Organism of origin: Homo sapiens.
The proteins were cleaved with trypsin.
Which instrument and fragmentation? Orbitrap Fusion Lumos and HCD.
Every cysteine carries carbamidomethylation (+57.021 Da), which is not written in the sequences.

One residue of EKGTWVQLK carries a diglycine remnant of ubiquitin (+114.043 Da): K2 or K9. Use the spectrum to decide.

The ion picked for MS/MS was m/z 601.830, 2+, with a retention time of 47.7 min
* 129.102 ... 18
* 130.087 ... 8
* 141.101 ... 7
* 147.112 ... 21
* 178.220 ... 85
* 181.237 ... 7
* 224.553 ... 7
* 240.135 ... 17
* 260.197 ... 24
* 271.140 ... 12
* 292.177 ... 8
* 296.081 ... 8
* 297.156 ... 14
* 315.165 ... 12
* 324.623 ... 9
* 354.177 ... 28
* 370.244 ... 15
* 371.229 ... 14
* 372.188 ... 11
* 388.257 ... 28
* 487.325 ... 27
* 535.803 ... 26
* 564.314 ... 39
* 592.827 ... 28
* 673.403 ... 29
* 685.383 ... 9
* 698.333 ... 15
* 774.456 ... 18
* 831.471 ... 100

The site is K2, that is, EK(+114.04)GTWVQLK. The site that agrees with y3 at 388.257, y5 at 673.403 and y7 at 831.471 is K2 and not K9.

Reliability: high
Peak annotations:
* 831.471 = y7
* 673.403 = y5
* 592.827 = p-H2O²⁺
* 388.257 = y3
* 354.177 = b2-H2O
* 487.325 = y4
* 260.197 = y2
* 147.112 = y1
* 774.456 = y6
* 129.102 = y1-H2O
* 698.333 = b5-H2O
* 370.244 = y3-H2O
* 371.229 = y3-NH3
* 372.188 = b2
* 130.087 = y1-NH3